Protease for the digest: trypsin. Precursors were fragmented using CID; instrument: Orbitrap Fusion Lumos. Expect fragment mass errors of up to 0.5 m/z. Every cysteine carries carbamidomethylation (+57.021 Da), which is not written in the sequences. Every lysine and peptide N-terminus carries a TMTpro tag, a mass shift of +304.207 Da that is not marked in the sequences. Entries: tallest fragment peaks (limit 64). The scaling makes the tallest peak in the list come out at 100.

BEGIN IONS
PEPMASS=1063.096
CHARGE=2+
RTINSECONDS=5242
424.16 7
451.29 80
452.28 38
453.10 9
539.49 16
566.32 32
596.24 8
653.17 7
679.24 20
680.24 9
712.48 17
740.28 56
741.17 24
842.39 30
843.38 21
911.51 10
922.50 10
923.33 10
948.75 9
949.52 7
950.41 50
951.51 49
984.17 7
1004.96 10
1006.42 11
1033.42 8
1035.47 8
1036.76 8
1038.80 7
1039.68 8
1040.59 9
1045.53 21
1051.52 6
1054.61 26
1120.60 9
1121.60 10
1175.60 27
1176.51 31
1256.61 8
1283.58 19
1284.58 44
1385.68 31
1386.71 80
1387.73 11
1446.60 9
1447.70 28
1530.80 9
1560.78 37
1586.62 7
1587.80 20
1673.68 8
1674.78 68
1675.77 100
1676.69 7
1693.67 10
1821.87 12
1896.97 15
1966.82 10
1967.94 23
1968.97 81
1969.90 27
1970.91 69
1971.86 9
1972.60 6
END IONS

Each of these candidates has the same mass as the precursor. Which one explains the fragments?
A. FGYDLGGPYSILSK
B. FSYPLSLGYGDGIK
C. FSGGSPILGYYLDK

Option C: FSGGSPILGYYLDK. Matched b and y ions: 5 for A, 7 for B and 18 for C.

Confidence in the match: 99%
Assigned peaks: 424.16 -> a1 | 451.29 -> y1 | 566.32 -> y2 | 596.24 -> b3 | 653.17 -> b4 | 679.24 -> y3 | 680.24 -> y3 13C | 740.28 -> b5 | 741.17 -> b5 13C | 842.39 -> y4 | 950.41 -> b7 | 1035.47 -> a8 | 1045.53 -> b8-H2O | 1120.60 -> b9 | 1175.60 -> y7 | 1283.58 -> b10 | 1385.68 -> y9 | 1446.60 -> b11 | 1673.68 -> y13 | 1674.78 -> b13